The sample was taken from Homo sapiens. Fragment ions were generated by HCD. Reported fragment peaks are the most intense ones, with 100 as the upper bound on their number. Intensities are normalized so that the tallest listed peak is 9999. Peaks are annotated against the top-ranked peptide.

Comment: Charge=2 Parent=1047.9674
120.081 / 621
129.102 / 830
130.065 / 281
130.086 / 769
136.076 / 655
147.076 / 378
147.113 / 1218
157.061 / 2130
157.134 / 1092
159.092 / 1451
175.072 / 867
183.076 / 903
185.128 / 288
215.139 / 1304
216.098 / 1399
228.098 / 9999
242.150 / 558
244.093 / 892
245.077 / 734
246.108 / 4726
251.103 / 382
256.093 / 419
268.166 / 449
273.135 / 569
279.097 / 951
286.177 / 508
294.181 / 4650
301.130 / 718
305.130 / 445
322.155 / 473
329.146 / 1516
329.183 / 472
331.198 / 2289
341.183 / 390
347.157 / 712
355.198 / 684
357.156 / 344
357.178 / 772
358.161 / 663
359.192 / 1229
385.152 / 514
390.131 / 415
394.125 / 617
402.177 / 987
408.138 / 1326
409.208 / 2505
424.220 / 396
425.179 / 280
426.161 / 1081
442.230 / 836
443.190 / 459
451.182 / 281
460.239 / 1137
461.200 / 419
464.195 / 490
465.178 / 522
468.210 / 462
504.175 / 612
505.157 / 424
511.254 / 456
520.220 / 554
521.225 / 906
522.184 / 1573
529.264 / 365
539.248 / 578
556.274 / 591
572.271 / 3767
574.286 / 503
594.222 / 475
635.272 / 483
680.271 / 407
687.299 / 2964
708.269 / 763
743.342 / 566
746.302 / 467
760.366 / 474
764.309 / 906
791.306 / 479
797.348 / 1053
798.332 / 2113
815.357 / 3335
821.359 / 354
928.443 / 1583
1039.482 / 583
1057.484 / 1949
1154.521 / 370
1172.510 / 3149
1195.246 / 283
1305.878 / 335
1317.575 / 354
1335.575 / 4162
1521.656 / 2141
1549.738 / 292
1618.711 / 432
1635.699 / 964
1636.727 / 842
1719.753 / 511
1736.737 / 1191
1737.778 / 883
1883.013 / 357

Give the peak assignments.
- y1, 147.113
- y2, 294.181
- y3, 409.208
- y4, 572.271
- y5, 687.299
- y6, 815.357
- y7, 928.443
- y8, 1057.484
- y9, 1172.510
- y10, 1335.575
- y11, 1521.656
- y12, 1635.699
- y13, 1736.737
- b2, 175.072
- b3, 246.108
- b4, 359.192
- b5, 460.239
- b6, 574.286
- b7, 760.366
- y1-H2O, 129.102
- y1-NH3, 130.086
- y6-H2O, 797.348
- y6-NH3, 798.332
- y8-H2O, 1039.482
- y10-H2O, 1317.575
- b2-H2O, 157.061
- b3-H2O, 228.098
- b4-H2O, 341.183
- b5-H2O, 442.230
- b6-H2O, 556.274
- b7-NH3, 743.342
- a2, 147.076
- a4, 331.198
- internal AI-CO, 157.134
- internal AI, 185.128
- internal IT, 215.139
- internal TN, 216.098
- internal IQ, 242.150
- internal QD, 244.093
- internal DE, 245.077
- internal YD-CO, 251.103
- internal AIT-H2O, 268.166
- internal NW-CO, 273.135
- internal YD, 279.097
- internal AIT, 286.177
- internal NW, 301.130
- internal ITN, 329.183
- internal IQD, 357.178
- internal DEI, 358.161
- internal YDE-H2O, 390.131
- internal DYD, 394.125
- internal TNW, 402.177
- internal YDE, 408.138
- internal NWY, 464.195
- internal WYD, 465.178
- internal YDEI, 521.225
- internal QDYD, 522.184
- internal WYDE, 594.222
- imm(F), 120.081
- imm(Y), 136.076
- imm(W), 159.092

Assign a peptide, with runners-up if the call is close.
- SSAITNWYDEIQDYDFK 99%

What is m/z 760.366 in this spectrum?
Ion b7 is the peak at m/z 760.366: the first 7 residues (SSAITNW), charge 1+.

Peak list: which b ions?
b2, b3, b4, b5, b6 and b7.

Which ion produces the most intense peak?
Peak m/z 228.098 -> b3-H2O: the first 3 residues (SSA), charge 1+ after loss of water.